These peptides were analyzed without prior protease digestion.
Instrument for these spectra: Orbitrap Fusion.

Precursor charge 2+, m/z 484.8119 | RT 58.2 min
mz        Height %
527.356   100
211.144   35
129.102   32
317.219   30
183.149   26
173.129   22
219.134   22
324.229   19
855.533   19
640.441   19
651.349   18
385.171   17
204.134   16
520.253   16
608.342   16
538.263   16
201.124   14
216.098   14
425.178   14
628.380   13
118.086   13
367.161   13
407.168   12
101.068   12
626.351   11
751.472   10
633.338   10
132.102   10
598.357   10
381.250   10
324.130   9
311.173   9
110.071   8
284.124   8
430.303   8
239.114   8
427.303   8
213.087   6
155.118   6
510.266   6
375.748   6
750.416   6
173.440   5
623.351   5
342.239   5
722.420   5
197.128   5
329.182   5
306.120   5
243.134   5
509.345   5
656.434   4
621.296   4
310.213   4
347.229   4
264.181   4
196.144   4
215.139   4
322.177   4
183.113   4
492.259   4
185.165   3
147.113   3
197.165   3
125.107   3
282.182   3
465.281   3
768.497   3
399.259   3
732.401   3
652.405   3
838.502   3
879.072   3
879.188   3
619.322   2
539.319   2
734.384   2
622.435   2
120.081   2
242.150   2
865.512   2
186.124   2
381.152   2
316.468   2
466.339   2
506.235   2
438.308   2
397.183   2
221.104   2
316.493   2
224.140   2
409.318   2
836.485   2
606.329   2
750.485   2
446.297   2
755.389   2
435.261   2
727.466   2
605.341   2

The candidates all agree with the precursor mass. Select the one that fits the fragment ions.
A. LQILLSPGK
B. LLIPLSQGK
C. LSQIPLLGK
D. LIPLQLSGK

Answer: C
b and y ions matched to peaks: 5 for A, 3 for B, 13 for C and 4 for D.

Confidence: 99%
Matched peaks: 147.113 is y1, 204.134 is y2, 317.219 is y3, 430.303 is y4, 527.356 is y5, 264.181 is y5^2+, 640.441 is y6, 768.497 is y7, 855.533 is y8, 201.124 is b2, 329.182 is b3, 539.319 is b5, 652.405 is b6, 129.102 is y1-H2O, 186.124 is y2-H2O, 751.472 is y7-NH3, 838.502 is y8-NH3, 183.113 is b2-H2O, 311.173 is b3-H2O, 173.129 is a2, 324.229 is internal IPL, 381.250 is internal PLLG